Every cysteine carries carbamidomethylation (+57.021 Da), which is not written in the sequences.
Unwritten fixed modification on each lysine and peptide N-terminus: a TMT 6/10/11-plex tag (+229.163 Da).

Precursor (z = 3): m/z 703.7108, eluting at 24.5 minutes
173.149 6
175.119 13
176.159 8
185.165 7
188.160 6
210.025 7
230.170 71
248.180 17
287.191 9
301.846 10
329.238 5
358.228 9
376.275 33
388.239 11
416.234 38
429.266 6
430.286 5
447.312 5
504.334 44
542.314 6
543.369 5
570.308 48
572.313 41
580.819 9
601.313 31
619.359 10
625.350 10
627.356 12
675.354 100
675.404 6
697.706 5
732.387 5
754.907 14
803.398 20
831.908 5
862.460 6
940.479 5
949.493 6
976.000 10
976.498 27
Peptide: unknown

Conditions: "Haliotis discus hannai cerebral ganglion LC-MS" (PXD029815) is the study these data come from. The sample was sourced from Haliotis discus hannai. Proteolysis was carried out with trypsin. Precursors were fragmented using HCD; instrument: LTQ FT.